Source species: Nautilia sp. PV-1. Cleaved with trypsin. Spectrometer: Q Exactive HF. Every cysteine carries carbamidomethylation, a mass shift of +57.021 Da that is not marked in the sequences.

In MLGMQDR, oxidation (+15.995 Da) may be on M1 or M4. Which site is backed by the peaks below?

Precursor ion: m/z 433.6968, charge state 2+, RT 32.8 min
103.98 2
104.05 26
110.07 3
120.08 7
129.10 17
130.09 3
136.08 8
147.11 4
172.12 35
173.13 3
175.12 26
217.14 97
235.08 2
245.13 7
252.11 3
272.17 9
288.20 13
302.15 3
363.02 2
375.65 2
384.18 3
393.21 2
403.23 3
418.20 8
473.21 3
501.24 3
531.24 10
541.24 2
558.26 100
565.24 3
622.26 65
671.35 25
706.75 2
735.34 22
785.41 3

Position of the modification: M4. Written out: MLGM[Oxidation]QDR. b2 at 245.13, y5 at 622.26 and y6 at 735.34 can be explained by M4 but not by M1.

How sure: secure, 99%
Identified fragments: 104.05 -> Imm-M | 175.12 -> y1 | 217.14 -> a2 | 245.13 -> b2 | 302.15 -> b3 | 418.20 -> y3 | 501.24 -> y4-CH4SO | 558.26 -> y5-CH4SO | 565.24 -> y4 | 622.26 -> y5 | 671.35 -> y6-CH4SO | 735.34 -> y6